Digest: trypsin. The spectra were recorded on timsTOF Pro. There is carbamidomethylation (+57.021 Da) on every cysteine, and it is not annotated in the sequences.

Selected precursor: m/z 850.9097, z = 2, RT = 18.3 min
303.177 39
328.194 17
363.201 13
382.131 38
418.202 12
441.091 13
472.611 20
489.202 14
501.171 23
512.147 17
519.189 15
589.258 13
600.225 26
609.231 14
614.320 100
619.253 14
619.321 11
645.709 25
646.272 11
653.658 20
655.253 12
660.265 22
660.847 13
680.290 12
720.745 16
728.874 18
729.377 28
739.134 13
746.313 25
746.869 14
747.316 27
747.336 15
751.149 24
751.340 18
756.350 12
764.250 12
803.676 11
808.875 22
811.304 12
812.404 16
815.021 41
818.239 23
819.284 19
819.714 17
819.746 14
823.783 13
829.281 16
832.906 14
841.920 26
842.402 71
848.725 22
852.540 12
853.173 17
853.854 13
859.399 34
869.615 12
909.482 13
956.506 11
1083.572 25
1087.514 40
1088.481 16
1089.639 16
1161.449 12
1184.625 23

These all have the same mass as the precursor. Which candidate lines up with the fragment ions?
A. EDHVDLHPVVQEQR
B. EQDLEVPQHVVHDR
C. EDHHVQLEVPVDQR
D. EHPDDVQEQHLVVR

Choice C, EDHHVQLEVPVDQR. Count of matched b and y ions: 3 for A, 0 for B, 10 for C and 0 for D.

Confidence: very strong
What each peak is: y5 614.320 | p-NH3++ 842.402 | b9 1087.514 | y2 303.177 | b3 382.131 | b7 859.399 | y12++ 13C 729.377 | p-H2O++ 841.920 | y9 1083.572 | b6 746.313 | b4-H2O 501.171 | y12++ 728.874 | b4 519.189 | y3 418.202